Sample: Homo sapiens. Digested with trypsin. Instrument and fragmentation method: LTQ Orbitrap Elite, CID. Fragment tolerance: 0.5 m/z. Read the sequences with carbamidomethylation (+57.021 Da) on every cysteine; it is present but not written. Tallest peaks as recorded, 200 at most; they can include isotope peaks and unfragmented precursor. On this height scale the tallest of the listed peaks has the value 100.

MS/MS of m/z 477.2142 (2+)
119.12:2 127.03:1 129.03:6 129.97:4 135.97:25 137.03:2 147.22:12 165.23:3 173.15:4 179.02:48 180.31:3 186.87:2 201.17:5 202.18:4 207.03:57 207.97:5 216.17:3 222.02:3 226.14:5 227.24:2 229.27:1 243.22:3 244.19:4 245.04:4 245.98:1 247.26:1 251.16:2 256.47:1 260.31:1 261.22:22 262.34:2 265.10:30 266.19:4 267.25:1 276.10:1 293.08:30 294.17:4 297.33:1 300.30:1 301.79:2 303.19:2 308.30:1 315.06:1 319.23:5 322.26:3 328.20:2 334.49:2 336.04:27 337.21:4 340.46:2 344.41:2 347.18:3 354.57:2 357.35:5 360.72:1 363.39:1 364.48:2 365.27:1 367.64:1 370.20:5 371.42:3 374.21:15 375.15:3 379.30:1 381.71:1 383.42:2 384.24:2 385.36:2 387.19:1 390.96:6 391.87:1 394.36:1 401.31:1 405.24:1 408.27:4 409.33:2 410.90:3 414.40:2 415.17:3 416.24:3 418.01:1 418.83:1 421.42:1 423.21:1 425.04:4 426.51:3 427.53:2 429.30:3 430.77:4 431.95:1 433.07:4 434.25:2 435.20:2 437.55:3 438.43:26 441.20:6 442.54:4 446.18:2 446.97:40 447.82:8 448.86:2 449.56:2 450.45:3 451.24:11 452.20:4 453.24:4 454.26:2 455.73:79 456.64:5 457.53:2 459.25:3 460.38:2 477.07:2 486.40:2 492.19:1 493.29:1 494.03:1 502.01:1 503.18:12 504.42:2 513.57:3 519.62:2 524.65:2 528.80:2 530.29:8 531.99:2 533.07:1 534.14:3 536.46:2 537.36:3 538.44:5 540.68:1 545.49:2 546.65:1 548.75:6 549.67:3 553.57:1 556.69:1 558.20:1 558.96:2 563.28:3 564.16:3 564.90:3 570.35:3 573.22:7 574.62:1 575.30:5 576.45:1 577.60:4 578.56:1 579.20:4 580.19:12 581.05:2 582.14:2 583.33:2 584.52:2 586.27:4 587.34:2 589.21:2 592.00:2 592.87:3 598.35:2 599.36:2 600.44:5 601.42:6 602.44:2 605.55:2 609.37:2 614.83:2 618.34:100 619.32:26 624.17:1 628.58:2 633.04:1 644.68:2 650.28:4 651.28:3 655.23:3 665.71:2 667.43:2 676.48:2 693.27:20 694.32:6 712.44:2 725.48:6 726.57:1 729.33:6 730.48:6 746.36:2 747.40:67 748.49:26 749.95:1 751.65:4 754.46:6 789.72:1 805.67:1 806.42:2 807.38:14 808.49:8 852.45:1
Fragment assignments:
147.22 → y1
261.22 → y2
374.21 → y3
503.18 → y4
618.34 → y5
747.40 → y6
207.03 → b1
336.04 → b2
451.24 → b3
580.19 → b4
693.27 → b5
807.38 → b6
179.02 → a1
135.97 → immonium Y
375.15 → y3 iso1
452.20 → b3 iso1
581.05 → b4 iso1
619.32 → y5 iso1
694.32 → b5 iso1
748.49 → y6 iso1
808.49 → b6 iso1
Likeliest peptide: (+43.01)-YEDEINK, 80%
Neutral mass: 952.414 Da